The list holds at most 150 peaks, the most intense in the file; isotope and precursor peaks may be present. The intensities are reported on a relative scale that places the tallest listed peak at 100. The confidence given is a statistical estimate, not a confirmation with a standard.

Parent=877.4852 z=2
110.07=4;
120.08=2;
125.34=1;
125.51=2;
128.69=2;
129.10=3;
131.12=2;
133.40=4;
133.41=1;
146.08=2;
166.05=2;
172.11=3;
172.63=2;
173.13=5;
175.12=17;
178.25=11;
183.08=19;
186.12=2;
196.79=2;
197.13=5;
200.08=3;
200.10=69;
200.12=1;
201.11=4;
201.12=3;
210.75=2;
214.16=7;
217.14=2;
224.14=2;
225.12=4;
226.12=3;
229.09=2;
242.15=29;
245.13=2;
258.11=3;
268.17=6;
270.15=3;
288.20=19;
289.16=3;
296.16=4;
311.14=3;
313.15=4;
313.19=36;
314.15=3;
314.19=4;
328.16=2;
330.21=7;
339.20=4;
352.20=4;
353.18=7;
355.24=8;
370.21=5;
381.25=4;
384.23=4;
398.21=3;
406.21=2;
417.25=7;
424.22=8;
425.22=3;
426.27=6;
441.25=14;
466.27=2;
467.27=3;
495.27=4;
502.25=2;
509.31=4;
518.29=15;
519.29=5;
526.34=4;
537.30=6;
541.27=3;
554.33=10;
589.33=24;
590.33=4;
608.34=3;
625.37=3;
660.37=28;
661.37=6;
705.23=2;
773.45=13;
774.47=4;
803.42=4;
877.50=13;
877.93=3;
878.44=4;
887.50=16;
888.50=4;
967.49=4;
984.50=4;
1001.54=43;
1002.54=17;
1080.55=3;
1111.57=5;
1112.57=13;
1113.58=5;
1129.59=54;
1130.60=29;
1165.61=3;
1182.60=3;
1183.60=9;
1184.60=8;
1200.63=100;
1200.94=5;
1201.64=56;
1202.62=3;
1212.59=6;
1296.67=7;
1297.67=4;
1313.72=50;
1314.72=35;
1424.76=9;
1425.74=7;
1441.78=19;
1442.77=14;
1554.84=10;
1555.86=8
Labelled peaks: 175.12 [y1], 288.20 [y2], 417.25 [y3], 518.29 [y4], 589.33 [y5], 660.37 [y6], 773.45 [y7], 887.50 [y8], 1001.54 [y9], 1129.59 [y10], 1200.63 [y11], 1313.72 [y12], 1441.78 [y13], 200.10 [b2], 313.19 [b3], 441.25 [b4], 554.33 [b5], 625.37 [b6], 984.50 [y9-17], 1112.57 [y10-17], 1183.60 [y11-17], 1424.76 [y13-17], 183.08 [b2-17], 296.16 [b3-17], 424.22 [b4-17], 537.30 [b5-17], 608.34 [b6-17], 172.11 [a2], 526.34 [a5], 214.16 [int QL-28], 229.09 [int NN], 242.15 [int QL], 314.15 [int AQN], 355.24 [int LQL], 370.21 [int QLQ], 426.27 [int LQLA], 201.11 [b2 13C], 314.19 [b3 13C], 425.22 [b4-17 13C], 519.29 [y4 13C], 590.33 [y5 13C], 661.37 [y6 13C], 888.50 [y8 13C], 1002.54 [y9 13C], 1113.58 [y10-17 13C], 1130.60 [y10 13C], 1184.60 [y11-17 13C], 1201.64 [y11 13C], 1314.72 [y12 13C]
Match: AQLQLAQNNLAATEIR (0.99)
Chemical formula: C74H128N24O25 | Calculated mass: 1752.9482 Da | Error: +4.3 ppm | Intensity explained: 76% | Cleavages seen: 14 of 15 | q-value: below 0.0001 | Stretches of unproven order: A1-Q2

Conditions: The biological source of the sample is Moorella thermoacetica ATCC 39073. Recorded for this sample: strain: ATCC 39073. Protease used: trypsin. The peptide ions were fragmented by HCD; the mass spectrometer was Orbitrap Fusion Lumos.